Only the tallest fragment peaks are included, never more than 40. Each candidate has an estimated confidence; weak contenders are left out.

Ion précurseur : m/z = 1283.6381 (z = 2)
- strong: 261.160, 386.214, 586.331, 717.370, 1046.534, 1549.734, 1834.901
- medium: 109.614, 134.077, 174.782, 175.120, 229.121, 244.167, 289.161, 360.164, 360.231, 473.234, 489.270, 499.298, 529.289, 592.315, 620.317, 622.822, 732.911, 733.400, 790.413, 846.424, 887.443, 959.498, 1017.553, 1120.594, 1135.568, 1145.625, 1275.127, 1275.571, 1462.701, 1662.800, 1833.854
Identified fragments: y1 175.120, int(VE) 229.121, b2 261.160, y2 289.161, b3 360.231, y3 386.214, b4 489.270, y4 499.298, y5 586.331, a5 592.315, b5 620.317, y6 717.370, b6 733.400, b7 790.413, y7 846.424, b8-NH3 887.443, y8 959.498, b9 1017.553, y9 1046.534, precursor-NH3 2+ 1275.127, y13 1462.701, y14 1549.734, y15 1662.800, y17 1833.854
Proposed peptides: {"FLVEMLGNLSSDDVSLEMSLPNR": "99%"}
Elemental formula: C110H180N28O38S2 | Calculated monoisotopic mass: 2565.2455 Da | Mass error: +6.3 ppm | Protein's organism: Cellulophaga lytica | Residues the ladder does not order: F1-L2, S11-V14

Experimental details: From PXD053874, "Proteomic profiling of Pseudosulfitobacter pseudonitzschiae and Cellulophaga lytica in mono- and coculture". Species listed for the study: Cellulophaga lytica and Pseudosulfitobacter pseudonitzschiae. Recorded for this sample: material: cells from agar colonies; medium: RMAR agar (1.2% agar). The protease here was trypsin. How were the spectra acquired? On Orbitrap Exploris 480, using HCD.